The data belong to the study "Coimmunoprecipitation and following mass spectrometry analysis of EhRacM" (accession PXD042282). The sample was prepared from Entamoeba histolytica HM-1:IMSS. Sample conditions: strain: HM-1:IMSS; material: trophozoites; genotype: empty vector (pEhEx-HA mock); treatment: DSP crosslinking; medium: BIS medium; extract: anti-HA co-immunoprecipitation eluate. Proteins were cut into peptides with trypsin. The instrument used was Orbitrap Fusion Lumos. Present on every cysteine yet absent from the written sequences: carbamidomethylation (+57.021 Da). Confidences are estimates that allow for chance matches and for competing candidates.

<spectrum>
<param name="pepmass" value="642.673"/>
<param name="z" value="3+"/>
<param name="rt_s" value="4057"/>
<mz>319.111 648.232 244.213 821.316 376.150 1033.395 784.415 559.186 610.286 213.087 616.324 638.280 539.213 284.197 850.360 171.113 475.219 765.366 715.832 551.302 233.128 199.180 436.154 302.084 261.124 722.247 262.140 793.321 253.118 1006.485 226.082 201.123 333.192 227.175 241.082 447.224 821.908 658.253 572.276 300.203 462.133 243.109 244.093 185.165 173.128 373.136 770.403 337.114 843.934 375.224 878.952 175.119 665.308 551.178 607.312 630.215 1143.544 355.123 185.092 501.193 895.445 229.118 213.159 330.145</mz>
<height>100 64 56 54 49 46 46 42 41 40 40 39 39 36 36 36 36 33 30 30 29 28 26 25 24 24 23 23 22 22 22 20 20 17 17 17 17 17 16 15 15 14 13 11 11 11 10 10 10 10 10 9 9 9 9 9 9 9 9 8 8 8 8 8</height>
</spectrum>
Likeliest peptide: GILLVTADHGNVETMLDK (99%)
Modified residues: none
Theoretical neutral mass: 1924.9928 Da
Matched intensity: 16%
Cleavages seen: 10 of 17
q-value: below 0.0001
Protein match: phosphoglycerate mutase (2,3-diphosphoglycerate-independent) (EHI_050940, C4LTW4)
Order not shown by the fragments: G1-I2, A7-D8, G10-E13, T14-M15, D17-K18
Fragment ions:
171.113	b(2)
262.140	y(2)
284.197	b(3)
375.224	y(3)
572.276	y(10)++
607.312	y(5)
665.308	y(12)++
715.832	y(13)++
765.366	y(14)++
821.908	y(15)++
1006.485	y(9)
1143.544	y(10)